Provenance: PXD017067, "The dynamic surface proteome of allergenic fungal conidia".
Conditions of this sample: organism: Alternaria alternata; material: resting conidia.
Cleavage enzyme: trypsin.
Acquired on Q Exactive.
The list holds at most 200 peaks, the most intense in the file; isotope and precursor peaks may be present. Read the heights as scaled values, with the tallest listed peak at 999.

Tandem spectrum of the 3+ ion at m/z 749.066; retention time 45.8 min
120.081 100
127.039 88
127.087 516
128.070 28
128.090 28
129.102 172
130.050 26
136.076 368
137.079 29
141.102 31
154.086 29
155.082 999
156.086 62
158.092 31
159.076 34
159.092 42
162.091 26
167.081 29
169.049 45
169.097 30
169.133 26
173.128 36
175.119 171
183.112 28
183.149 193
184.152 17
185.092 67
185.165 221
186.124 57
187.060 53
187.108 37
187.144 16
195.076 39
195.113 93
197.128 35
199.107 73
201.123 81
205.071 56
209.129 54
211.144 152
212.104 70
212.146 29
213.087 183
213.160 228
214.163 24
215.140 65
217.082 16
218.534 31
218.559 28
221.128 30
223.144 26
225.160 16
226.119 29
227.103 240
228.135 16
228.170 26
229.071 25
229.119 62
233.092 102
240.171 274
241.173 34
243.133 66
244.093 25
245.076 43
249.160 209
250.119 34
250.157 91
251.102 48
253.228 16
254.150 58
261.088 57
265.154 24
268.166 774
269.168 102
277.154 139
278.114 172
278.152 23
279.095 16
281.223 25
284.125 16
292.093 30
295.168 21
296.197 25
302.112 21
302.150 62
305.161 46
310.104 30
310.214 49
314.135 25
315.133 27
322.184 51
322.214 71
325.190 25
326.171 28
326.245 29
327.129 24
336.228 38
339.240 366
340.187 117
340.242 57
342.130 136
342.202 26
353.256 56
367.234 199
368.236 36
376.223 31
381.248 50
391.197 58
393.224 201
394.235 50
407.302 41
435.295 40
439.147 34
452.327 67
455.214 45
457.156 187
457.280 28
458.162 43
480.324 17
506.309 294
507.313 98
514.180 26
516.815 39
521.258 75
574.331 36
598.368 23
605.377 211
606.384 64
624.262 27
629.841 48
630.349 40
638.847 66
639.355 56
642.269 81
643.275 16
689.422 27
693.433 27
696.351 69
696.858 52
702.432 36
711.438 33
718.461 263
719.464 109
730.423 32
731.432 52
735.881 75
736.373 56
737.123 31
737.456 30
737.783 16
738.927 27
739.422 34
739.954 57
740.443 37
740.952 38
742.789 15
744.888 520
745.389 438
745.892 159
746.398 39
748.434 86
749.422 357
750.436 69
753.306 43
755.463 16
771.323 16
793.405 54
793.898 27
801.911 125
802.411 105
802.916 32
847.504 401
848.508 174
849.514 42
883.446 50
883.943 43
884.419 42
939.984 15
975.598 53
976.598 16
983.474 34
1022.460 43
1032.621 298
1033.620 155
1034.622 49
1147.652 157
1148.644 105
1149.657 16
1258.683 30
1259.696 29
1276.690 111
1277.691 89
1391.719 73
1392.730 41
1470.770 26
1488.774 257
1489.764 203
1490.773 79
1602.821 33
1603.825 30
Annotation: y1 at 175.119 | y2 at 322.184 | y3 at 393.224 | y4 at 506.309 | y5 at 605.377 | y6 at 718.461 | y7 at 847.504 | y8 at 975.598 | y9 at 1032.621 | y9^2 at 516.815 | y10 at 1147.652 | y10^2 at 574.331 | y11 at 1276.690 | y11^2 at 638.847 | y12 at 1391.719 | y13 at 1488.774 | y13^2 at 744.888 | y14 at 1602.821 | y14^2 at 801.911 | y15^2 at 883.446 | y16^2 at 939.984 | b2 at 155.082 | b3 at 268.166 | b4 at 367.234 | y1-17 at 158.092 | y2-17 at 305.161 | y11-18 at 1258.683 | y11-18^2 at 629.841 | y13-18 at 1470.770 | y13-18^2 at 735.881 | y13-17^2 at 736.373 | b3-18 at 250.157 | a2 at 127.087 | a3 at 240.171 | a4 at 339.240 | PL-28 internal at 183.149 | PD-28 internal at 185.092 | LV-28 internal at 185.165 | GK internal at 186.124 | PL internal at 211.144 | NP internal at 212.104 | PD internal at 213.087 | LV internal at 213.160 | EL-28 internal at 215.140 | DE-28 internal at 217.082 | EL internal at 243.133 | DE internal at 245.076 | IY-28 internal at 249.160 | YN-28 internal at 250.119 | IY internal at 277.154 | YN internal at 278.114 | PLV internal at 310.214 | LVI internal at 326.245 | NPD internal at 327.129 | PDE internal at 342.130 | ELV internal at 342.202 | VIY internal at 376.223 | IYN internal at 391.197 | PDED internal at 457.156 | PDEDG internal at 514.180 | PDEDGK internal at 642.269 | imm(F) at 120.081 | imm(Y) at 136.076 | a2 M+1 at 128.090 | imm(Y) M+1 at 137.079 | b2 M+1 at 156.086 | PL-28 internal M+1 at 184.152 | PL internal M+1 at 212.146 | LV internal M+1 at 214.163 | a3 M+1 at 241.173 | b3 M+1 at 269.168 | a4 M+1 at 340.242 | b4 M+1 at 368.236 | PDED internal M+1 at 458.162 | y4 M+1 at 507.313 | y5 M+1 at 606.384 | PDEDGK internal M+1 at 643.275 | y6 M+1 at 719.464 | y13^2 M+1 at 745.389 | y13^2 M+2 at 745.892 | y13^2 M+3 at 746.398 | y14^2 M+1 at 802.411 | y14^2 M+2 at 802.916 | y7 M+1 at 848.508 | y7 M+2 at 849.514 | y15^2 M+1 at 883.943 | y8 M+1 at 976.598 | y9 M+1 at 1033.620 | y9 M+2 at 1034.622 | y11-18 M+1 at 1259.696 | y11 M+1 at 1277.691 | y12 M+1 at 1392.730 | y13 M+1 at 1489.764 | y13 M+2 at 1490.773 | y14 M+1 at 1603.825
ID: GPLVIYNPDEDGKELVLAFR
ID confidence: near certain, 99%
Modifications: none; Elemental formula: C103H161N25O31; Theoretical neutral mass: 2244.1790 Da; Explained intensity: 72%; Cleavages seen: 18 of 19; Protein match: 60S ribosomal protein (AA0117_g3753, A0A177DWF9); Measured neutral mass: 2244.176 Da; Order not fixed by the main ion series: G1-P2